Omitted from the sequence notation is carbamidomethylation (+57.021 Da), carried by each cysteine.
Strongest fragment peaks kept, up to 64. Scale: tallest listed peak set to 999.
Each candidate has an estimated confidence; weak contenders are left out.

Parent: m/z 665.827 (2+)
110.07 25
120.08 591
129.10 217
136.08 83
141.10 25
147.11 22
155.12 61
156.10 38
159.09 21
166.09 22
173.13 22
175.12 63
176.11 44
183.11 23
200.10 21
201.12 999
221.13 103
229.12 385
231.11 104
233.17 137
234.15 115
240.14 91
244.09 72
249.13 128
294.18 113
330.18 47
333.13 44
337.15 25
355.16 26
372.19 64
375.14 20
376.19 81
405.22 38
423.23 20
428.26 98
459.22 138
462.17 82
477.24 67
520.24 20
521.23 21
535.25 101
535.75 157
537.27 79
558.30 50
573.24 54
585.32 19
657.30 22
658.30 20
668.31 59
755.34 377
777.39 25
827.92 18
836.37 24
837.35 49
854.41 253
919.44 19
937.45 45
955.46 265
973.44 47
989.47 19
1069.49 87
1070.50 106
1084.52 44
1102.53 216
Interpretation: DIFTVSMNEKF 99%
Modified residues: none
Chemical formula: C60H91N13O19S
Backbone bonds with an ion: 9 of 10
Protein: Sulfotransferase 4A1 (SULT4A1, Q9BR01)
Location: 255-265
Precursor neutral mass: 1329.639 Da
Order not fixed by the main ion series: D1-I2
Peak identities:
- 120.08: imm. F
- 166.09: y1
- 201.12: a2
- 221.13: internal-FT-CO
- 229.12: b2
- 231.11: internal-FT-H2O
- 244.09: internal-NE
- 249.13: internal-FT
- 294.18: y2
- 333.13: internal-SMN
- 372.19: internal-NEK
- 375.14: internal-MNE
- 376.19: b3
- 405.22: y3-H2O
- 423.23: y3
- 459.22: b4-H2O
- 462.17: internal-SMNE
- 477.24: b4
- 520.24: y4-NH3
- 537.27: y4
- 558.30: b5-H2O
- 668.31: y5
- 755.34: y6
- 854.41: y7
- 937.45: y8-H2O
- 955.46: y8
- 1084.52: y9-H2O
- 1102.53: y9

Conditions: This one is from Homo sapiens. Precursor fragmentation: HCD.